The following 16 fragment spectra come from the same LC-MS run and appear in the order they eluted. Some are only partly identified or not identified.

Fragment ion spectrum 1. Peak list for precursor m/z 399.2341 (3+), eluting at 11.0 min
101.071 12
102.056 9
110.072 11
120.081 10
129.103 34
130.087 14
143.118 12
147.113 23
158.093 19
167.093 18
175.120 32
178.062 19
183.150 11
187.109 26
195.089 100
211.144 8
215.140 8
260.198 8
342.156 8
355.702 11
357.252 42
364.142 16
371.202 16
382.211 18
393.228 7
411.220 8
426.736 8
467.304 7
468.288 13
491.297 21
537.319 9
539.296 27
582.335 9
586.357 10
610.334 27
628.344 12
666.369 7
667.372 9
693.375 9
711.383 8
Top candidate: DVRPAATQPLK
Estimated confidence: 0.99
Marked peaks: {"101.071": "immonium Q", "129.103": "y1-H2O", "130.087": "y1-NH3", "147.113": "y1", "187.109": "a2", "260.198": "y2", "357.252": "y3", "371.202": "b3", "393.228": "precursor-H2O+++", "411.220": "b8-H2O++", "468.288": "y4-NH3", "491.297": "y9++", "539.296": "b5", "582.335": "a6", "586.357": "y5", "610.334": "b6", "693.375": "b7-H2O", "711.383": "b7"}

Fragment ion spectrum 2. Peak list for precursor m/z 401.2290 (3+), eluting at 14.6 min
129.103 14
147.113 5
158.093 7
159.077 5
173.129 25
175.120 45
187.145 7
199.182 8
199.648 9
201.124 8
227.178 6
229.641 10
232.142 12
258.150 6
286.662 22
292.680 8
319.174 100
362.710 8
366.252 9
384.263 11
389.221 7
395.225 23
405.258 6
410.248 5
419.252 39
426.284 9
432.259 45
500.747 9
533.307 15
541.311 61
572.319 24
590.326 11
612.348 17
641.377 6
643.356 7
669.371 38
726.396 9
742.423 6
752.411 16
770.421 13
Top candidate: LRGVDAGTLSGR
Estimated confidence: 0.99
Marked peaks: {"158.093": "y1-NH3", "159.077": "GT internal", "173.129": "LS-CO internal", "175.120": "y1", "201.124": "LS internal", "232.142": "y2", "258.150": "y5-H2O++", "286.662": "y6-H2O++", "319.174": "y3", "395.225": "precursor-H2O+++", "426.284": "b4", "432.259": "y4", "533.307": "y5", "541.311": "b5", "572.319": "y6-H2O", "590.326": "y6", "612.348": "b6", "641.377": "a7", "643.356": "y7-H2O", "669.371": "b7", "742.423": "a8", "752.411": "b8-H2O", "770.421": "b8"}

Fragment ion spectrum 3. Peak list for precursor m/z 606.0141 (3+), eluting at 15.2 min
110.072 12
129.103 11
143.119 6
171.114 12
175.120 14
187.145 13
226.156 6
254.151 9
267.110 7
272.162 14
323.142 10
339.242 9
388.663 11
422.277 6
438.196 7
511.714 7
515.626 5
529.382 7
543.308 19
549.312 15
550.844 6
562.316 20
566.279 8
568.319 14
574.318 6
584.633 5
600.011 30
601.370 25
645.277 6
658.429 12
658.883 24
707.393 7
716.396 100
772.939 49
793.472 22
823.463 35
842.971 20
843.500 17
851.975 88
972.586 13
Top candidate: LGTIDDTKEGKEILKR
Estimated confidence: 0.99
Marked peaks: {"143.119": "a2", "171.114": "b2", "175.120": "y1", "254.151": "b3-H2O", "272.162": "b3", "422.277": "y7++", "515.626": "y13+++", "529.382": "y4", "549.312": "y14+++", "550.844": "y9++", "568.319": "y15+++", "600.011": "precursor-H2O+++", "601.370": "y10++", "658.429": "y5", "658.883": "y11++", "707.393": "y12-H2O++", "716.396": "y12++", "772.939": "y13++", "823.463": "y14++", "842.971": "y15-H2O++", "851.975": "y15++", "972.586": "y8"}

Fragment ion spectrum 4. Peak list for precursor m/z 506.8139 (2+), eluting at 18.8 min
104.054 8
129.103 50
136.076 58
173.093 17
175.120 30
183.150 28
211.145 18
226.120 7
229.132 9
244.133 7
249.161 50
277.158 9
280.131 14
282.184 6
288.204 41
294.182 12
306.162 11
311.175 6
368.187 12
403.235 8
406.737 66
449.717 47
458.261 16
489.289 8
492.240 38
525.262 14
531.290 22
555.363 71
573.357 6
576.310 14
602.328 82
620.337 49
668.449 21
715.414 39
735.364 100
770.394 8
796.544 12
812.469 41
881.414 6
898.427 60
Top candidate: SEKLPIGIR
Estimated confidence: 0.99
Marked peaks: {"175.120": "y1", "288.204": "y2", "458.261": "b4", "555.363": "y5", "668.449": "y6", "796.544": "y7"}
Probably mixed in: IYDKWMR/2 at m/z 506.26, with b2 277.158, y2 306.162, y3 492.240, y4 620.337, y5 735.364, y6 898.427

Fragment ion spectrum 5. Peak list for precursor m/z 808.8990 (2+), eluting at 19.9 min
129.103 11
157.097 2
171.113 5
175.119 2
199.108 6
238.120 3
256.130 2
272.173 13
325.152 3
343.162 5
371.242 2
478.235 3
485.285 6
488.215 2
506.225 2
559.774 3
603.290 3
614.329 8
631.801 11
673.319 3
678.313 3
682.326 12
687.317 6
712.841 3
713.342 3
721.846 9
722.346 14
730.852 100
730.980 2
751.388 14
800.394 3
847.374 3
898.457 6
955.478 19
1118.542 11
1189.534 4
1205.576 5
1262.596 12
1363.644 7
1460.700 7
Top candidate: GVPTGSYGFHENVPR
Estimated confidence: 0.99
Marked peaks: {"129.103": "a2", "157.097": "b2", "171.113": "PT-CO internal", "175.119": "y1", "199.108": "PT internal", "238.120": "PTG-H2O internal", "256.130": "PTG internal", "272.173": "y2", "325.152": "ENV-H2O internal", "343.162": "ENV internal", "371.242": "y3", "485.285": "y4", "506.225": "PTGSY internal", "559.774": "y9++", "603.290": "y10++", "614.329": "y5", "631.801": "y11++", "673.319": "b13++", "682.326": "y12++", "712.841": "b14-H2O++", "713.342": "b14-H2O++ 13C", "721.846": "b14++", "722.346": "b14++ 13C", "730.852": "y13++", "751.388": "y6", "898.457": "y7", "955.478": "y8", "1118.542": "y9", "1205.576": "y10", "1262.596": "y11", "1363.644": "y12", "1460.700": "y13"}

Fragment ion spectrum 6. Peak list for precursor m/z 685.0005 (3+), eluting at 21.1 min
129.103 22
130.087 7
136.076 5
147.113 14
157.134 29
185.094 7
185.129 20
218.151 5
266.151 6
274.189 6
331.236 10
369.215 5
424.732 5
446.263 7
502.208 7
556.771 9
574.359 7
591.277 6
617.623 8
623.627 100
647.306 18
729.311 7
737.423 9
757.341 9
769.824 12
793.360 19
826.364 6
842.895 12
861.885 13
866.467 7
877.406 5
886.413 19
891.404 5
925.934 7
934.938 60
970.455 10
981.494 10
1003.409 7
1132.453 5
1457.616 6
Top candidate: IAPSVKDDDMDEYKDLAK
Estimated confidence: 0.99
Marked peaks: {"129.103": "y1-H2O", "130.087": "y1-NH3", "136.076": "immonium Y", "147.113": "y1", "157.134": "a2", "185.094": "PS internal", "185.129": "b2", "218.151": "y2", "331.236": "y3", "369.215": "b4", "424.732": "y7-H2O++", "446.263": "y4", "556.771": "y9++", "574.359": "y5", "591.277": "y15+++", "623.627": "y16+++", "647.306": "y17+++", "729.311": "y12++", "737.423": "y6", "793.360": "y13++", "842.895": "y14++", "861.885": "b15++", "866.467": "y7", "877.406": "y15-H2O++", "886.413": "y15++", "925.934": "y16-H2O++", "934.938": "y16++", "970.455": "y17++", "981.494": "y8", "1457.616": "y12"}

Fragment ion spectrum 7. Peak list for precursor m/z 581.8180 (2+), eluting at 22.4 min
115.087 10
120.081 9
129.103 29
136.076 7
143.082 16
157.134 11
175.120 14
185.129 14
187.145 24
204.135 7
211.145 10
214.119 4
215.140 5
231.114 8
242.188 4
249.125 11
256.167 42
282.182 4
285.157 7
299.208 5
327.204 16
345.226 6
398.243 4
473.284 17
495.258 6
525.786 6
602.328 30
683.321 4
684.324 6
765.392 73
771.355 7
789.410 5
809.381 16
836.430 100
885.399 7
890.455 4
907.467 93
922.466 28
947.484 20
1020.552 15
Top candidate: AALAAYEQAVR
Estimated confidence: 0.99
Marked peaks: {"115.087": "a2", "136.076": "immonium Y", "143.082": "b2", "157.134": "AL-CO internal", "175.120": "y1", "185.129": "AL internal", "256.167": "b3", "299.208": "a4", "327.204": "b4", "345.226": "y3", "398.243": "b5", "473.284": "y4", "602.328": "y5", "765.392": "y6", "836.430": "y7", "907.467": "y8", "1020.552": "y9"}

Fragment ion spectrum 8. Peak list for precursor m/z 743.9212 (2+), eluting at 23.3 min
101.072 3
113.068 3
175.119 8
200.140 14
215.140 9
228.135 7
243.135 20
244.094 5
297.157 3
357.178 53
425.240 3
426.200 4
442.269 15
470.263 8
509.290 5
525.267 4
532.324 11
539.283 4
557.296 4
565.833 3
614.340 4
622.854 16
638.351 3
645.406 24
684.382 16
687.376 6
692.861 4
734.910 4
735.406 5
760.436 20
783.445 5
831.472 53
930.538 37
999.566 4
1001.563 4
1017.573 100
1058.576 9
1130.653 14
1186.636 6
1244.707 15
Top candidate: LENISVADLGTAKR
Estimated confidence: 0.99
Marked peaks: {"175.119": "y1", "200.140": "AK internal", "215.140": "a2", "228.135": "NI internal", "243.135": "b2", "244.094": "EN internal", "357.178": "b3", "442.269": "a4", "470.263": "b4", "509.290": "y10++", "532.324": "y5", "539.283": "b5-H2O", "557.296": "b5", "565.833": "y11++", "614.340": "y12-NH3++", "622.854": "y12++", "638.351": "b6-H2O", "645.406": "y6", "687.376": "y13++", "734.910": "precursor-H2O++", "735.406": "precursor-NH3++", "760.436": "y7", "831.472": "y8", "930.538": "y9", "999.566": "y10-H2O", "1017.573": "y10", "1130.653": "y11", "1244.707": "y12"}
Probably mixed in: TAQGAGAFVPQAVGGR/2 at m/z 743.90, with y7 684.382, y8 783.445, y10 1001.563, y11 1058.576, y13 1186.636

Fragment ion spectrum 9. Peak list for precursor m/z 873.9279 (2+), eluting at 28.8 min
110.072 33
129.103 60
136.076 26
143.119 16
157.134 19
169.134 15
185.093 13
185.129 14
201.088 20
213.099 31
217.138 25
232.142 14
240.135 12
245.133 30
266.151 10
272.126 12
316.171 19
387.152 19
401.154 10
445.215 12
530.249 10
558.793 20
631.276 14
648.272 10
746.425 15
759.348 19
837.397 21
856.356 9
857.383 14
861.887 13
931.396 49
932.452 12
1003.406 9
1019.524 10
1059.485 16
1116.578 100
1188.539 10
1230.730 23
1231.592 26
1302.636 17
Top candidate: LMAEADPSGEGGMAAVLK
Estimated confidence: 0.90
Marked peaks: {"129.103": "y1-H2O", "217.138": "a2", "245.133": "b2", "272.126": "AEA internal", "316.171": "b3", "387.152": "AEAD internal", "445.215": "b4", "558.793": "y12++", "631.276": "b6", "746.425": "y8", "1019.524": "y11", "1116.578": "y12", "1231.592": "y13", "1302.636": "y14"}

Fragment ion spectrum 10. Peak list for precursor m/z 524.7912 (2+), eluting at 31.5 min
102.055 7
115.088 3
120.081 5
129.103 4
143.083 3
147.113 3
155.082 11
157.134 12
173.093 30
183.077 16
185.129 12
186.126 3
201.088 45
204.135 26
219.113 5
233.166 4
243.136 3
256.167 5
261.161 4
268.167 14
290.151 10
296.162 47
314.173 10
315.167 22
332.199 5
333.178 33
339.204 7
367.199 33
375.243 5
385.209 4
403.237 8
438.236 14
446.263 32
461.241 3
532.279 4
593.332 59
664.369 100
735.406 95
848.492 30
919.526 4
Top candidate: EALAAFIEGK
Estimated confidence: 0.99
Marked peaks: {"102.055": "a1", "115.088": "AA-CO internal", "120.081": "immonium F", "129.103": "y1-H2O", "143.083": "AA internal", "147.113": "y1", "157.134": "AL-CO internal", "173.093": "a2", "183.077": "b2-H2O", "185.129": "AL internal", "186.126": "y2-H2O", "201.088": "b2", "204.135": "y2", "219.113": "AF internal", "233.166": "FI-CO internal", "243.136": "IE internal", "256.167": "ALA internal", "261.161": "FI internal", "290.151": "AAF internal", "296.162": "b3-H2O", "314.173": "b3", "315.167": "y3-H2O", "332.199": "AFI internal", "333.178": "y3", "367.199": "b4-H2O", "385.209": "b4", "403.237": "LAAF internal", "438.236": "b5-H2O", "446.263": "y4", "461.241": "AFIE internal", "593.332": "y5", "664.369": "y6", "735.406": "y7", "848.492": "y8", "919.526": "y9"}

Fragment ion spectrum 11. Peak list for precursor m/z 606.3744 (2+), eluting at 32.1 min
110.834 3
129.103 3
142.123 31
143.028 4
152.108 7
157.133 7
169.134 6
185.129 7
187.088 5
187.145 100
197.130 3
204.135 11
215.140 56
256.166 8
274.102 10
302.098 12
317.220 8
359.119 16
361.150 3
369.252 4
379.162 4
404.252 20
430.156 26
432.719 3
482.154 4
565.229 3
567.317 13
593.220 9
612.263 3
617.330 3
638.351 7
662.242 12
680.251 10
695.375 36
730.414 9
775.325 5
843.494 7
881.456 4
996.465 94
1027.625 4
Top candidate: LAALLLDNIQK
Estimated confidence: 0.90
Marked peaks: {"129.103": "y1-H2O", "157.133": "a2", "185.129": "b2", "256.166": "b3", "369.252": "b4", "617.330": "y5", "730.414": "y6", "843.494": "y7", "1027.625": "y9"}

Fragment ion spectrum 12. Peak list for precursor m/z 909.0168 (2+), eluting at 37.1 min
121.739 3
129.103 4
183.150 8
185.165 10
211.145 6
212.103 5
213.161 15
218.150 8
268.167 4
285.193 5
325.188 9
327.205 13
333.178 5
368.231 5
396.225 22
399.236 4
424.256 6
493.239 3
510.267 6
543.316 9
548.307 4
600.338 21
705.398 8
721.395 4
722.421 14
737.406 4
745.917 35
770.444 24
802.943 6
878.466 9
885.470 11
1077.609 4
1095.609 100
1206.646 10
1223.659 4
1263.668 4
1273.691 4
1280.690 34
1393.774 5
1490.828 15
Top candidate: VLNPLGQPIDGLGPLDAK
Estimated confidence: 0.99
Marked peaks: {"129.103": "y1-H2O", "183.150": "PL-CO internal", "185.165": "a2", "211.145": "PL internal", "212.103": "NP internal", "213.161": "b2", "218.150": "y2", "268.167": "PLG internal", "325.188": "LNP internal", "327.205": "b3", "333.178": "y3", "396.225": "PLGQ internal", "424.256": "b4", "543.316": "y5", "548.307": "y11++", "600.338": "y6", "705.398": "b7-NH3", "722.421": "b7", "737.406": "y15-NH3++", "745.917": "y15++", "770.444": "y8", "802.943": "y16++", "885.470": "y9", "1095.609": "y11", "1206.646": "y12-NH3", "1223.659": "y12", "1263.668": "y13-NH3", "1280.690": "y13", "1393.774": "y14", "1490.828": "y15"}

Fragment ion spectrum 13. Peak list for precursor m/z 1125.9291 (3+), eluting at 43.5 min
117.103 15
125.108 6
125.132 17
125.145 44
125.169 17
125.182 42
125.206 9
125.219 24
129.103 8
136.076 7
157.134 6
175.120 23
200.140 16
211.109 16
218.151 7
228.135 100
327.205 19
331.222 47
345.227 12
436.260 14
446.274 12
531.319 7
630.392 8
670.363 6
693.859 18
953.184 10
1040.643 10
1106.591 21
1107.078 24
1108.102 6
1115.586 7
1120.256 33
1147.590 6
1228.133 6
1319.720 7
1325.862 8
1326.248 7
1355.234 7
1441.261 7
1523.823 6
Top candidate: NLYEMAGLRVPVIAVFSEGGSGGAEAIGLADRR
Estimated confidence: 0.60
Other contenders: something unlisted, 0.40
Marked peaks: {"136.076": "immonium Y", "175.120": "y1", "200.140": "a2", "211.109": "b2-NH3", "228.135": "b2", "331.222": "y2", "436.260": "y8++", "670.363": "y6-NH3", "693.859": "y15++", "1120.256": "precursor-NH3+++", "1147.590": "b10"}

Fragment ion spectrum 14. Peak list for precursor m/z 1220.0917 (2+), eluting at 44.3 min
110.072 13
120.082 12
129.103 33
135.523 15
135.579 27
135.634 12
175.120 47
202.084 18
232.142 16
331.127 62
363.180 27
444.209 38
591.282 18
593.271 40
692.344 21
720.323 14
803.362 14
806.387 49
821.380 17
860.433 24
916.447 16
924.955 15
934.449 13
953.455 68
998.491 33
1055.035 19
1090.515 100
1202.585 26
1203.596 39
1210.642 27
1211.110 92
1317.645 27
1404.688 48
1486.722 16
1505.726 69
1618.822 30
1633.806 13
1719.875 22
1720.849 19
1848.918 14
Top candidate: SNELFETLTSNIHFNVTEMGR
Estimated confidence: 0.99
Marked peaks: {"110.072": "immonium H", "120.082": "immonium F", "175.120": "y1", "202.084": "b2", "232.142": "y2", "331.127": "b3", "363.180": "y3", "444.209": "b4", "591.282": "b5", "593.271": "y5", "692.344": "y6", "720.323": "b6", "803.362": "b7-H2O", "806.387": "y7", "821.380": "b7", "860.433": "y15++", "916.447": "b8-H2O", "924.955": "y16++", "934.449": "b8", "953.455": "y8", "998.491": "y17++", "1055.035": "y18++", "1090.515": "y9", "1203.596": "y10", "1317.645": "y11", "1404.688": "y12", "1486.722": "b13", "1505.726": "y13", "1618.822": "y14", "1633.806": "b14", "1719.875": "y15", "1848.918": "y16"}

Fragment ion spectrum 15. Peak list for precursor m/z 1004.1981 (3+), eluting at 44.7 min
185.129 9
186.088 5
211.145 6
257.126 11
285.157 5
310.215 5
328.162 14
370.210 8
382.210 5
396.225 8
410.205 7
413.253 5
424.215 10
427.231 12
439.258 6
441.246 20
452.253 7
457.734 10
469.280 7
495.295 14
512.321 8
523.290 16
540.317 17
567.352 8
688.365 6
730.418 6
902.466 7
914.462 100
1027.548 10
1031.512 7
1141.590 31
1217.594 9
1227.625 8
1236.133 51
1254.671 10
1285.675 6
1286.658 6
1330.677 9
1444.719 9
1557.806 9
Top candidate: LAANAVPLVEKYGDEWINIPEEELAAR
Estimated confidence: 0.90
Marked peaks: {"185.129": "b2", "186.088": "AN internal", "211.145": "PL internal", "257.126": "AAN internal", "285.157": "NAV internal", "310.215": "VPL internal", "328.162": "AANA internal", "370.210": "b4", "382.210": "NAVP internal", "413.253": "y4-NH3", "439.258": "PLVE internal", "441.246": "b5", "457.734": "y8++", "512.321": "a6", "523.290": "b6-NH3", "540.317": "b6", "567.352": "PLVEK internal", "688.365": "y6", "730.418": "PLVEKY internal", "914.462": "y8", "1027.548": "y9", "1141.590": "y10", "1227.625": "y21-NH3++", "1236.133": "y21++", "1254.671": "y11", "1285.675": "y22++"}

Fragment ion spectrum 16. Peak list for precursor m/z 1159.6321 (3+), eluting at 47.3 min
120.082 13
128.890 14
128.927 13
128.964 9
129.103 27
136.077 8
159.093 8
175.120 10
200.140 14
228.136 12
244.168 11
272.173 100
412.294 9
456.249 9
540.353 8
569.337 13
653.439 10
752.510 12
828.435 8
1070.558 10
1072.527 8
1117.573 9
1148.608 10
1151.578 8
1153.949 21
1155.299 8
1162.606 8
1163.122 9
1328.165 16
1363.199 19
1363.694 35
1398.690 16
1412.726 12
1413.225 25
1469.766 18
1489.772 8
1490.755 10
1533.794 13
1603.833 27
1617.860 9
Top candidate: KAVLQLVASNEGKGQALDDVAEEIENILREPK
Estimated confidence: 0.60
Other contenders: something unlisted, 0.40
Marked peaks: {"129.103": "y1-H2O", "200.140": "b2", "244.168": "y2", "412.294": "b4", "540.353": "b5", "653.439": "b6", "752.510": "b7", "1153.949": "precursor-NH3+++", "1162.606": "y21++", "1363.199": "y25++", "1363.694": "y25++ 13C", "1412.726": "y26++", "1413.225": "y26++ 13C"}

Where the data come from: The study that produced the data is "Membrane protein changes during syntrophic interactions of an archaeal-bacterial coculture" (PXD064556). Species listed for the study: Nitratidesulfovibrio vulgaris str. Hildenborough and Methanococcus maripaludis S2. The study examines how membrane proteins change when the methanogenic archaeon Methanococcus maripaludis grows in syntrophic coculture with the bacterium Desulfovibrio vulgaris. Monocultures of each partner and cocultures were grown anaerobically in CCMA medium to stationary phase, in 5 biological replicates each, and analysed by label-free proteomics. Experimental condition: material: whole cells; medium: CCMA medium, anaerobic, 37 °C; time: stationary phase. Protease used: trypsin. Which instrument and fragmentation? Orbitrap Exploris 480 and HCD.